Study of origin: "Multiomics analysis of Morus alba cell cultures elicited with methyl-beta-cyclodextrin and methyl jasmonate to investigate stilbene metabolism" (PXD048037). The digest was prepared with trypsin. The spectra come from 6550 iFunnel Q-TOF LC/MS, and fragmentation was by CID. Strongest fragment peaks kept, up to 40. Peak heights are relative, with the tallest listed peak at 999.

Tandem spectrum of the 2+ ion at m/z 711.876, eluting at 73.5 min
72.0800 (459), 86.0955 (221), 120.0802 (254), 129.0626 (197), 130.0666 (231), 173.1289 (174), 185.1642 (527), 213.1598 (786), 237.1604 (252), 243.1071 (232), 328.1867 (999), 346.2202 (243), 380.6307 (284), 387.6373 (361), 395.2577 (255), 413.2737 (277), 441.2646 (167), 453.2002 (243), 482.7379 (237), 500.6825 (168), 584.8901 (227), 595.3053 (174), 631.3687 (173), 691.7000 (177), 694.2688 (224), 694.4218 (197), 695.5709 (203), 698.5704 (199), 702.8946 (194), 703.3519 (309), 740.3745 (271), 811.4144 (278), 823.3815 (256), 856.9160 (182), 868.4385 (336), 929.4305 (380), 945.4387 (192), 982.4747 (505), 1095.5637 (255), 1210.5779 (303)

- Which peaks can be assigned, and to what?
  y6+ at 740.3745, y7+ +A at 811.4144, y8+ +G at 868.4385, y9+ +N at 982.4747, y10+ +I at 1095.5637, y11+ +D at 1210.5779, b2+ +VL at 213.1598, b3+ +D at 328.1867, b4+ +I at 441.2646, y9-H2O++ at 482.7379, b6-NH3+ at 595.3053, a2+ at 185.1642, a4+ at 413.2737, prec-NH3++ at 703.3519, int NGA at 243.1071, imm V at 72.0800, imm L/I at 86.0955, imm F at 120.0802

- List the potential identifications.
  VLDINGATCFLTR
Chance of being right: 99%

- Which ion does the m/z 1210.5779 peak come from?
  The ion y11+ gives the peak at m/z 1210.5779; it corresponds to the last 11 residues (DINGATCFLTR), charge 1+.